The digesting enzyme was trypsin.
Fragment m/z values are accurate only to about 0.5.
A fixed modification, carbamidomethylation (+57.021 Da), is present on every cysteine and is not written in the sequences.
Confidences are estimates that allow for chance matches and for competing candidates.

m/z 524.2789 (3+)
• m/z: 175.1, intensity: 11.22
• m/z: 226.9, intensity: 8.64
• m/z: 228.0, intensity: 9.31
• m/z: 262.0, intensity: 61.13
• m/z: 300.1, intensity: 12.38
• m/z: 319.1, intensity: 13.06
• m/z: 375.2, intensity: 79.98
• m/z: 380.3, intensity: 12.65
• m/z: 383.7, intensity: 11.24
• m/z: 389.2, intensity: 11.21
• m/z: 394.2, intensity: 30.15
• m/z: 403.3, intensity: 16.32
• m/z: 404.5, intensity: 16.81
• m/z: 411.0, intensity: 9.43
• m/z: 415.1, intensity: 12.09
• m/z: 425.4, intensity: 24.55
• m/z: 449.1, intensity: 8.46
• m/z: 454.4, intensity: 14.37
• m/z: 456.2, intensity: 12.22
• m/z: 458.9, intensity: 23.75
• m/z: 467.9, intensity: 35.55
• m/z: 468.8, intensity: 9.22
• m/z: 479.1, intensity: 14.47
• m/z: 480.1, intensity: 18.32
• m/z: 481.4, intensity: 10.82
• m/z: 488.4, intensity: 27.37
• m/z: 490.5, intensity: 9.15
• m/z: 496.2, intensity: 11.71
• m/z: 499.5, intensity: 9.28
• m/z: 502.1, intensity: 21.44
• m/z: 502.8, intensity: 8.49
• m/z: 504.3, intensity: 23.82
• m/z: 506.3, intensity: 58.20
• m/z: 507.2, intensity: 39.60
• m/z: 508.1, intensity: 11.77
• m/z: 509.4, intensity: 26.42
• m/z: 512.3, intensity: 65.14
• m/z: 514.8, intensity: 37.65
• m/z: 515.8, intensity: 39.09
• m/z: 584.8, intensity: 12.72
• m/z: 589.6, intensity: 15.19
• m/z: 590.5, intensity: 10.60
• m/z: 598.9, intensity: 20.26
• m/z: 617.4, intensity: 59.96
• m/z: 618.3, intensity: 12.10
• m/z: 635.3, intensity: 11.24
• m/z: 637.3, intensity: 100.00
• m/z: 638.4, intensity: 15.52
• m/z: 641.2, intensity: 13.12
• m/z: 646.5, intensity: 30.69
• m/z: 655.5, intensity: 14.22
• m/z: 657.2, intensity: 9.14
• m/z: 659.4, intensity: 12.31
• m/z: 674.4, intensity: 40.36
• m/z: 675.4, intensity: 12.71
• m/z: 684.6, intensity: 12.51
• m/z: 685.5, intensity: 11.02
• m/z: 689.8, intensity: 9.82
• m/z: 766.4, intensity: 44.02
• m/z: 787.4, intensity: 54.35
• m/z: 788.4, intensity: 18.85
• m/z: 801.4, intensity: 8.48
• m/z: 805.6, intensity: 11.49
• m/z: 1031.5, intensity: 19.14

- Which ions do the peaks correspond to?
  175.1 [y1], 262.0 [y2], 375.2 [y3], 383.7 [y6²⁺], 394.2 [b8-H2O²⁺], 403.3 [b8²⁺], 458.9 [b9-H2O²⁺], 467.9 [b9²⁺], 481.4 [y13³⁺], 504.3 [y4-H2O or b5-H2O], 598.9 [b11²⁺], 617.4 [b6-H2O], 618.3 [b6-H2O 13C], 635.3 [b6], 637.3 [y5], 638.4 [y5 13C], 646.5 [b12-H2O²⁺], 655.5 [b12²⁺], 766.4 [y6], 805.6 [b8]

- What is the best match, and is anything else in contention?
  EAAHLLGLEDFLSR, firm

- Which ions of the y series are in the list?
  y1, y2, y3, y5, y6 and y13.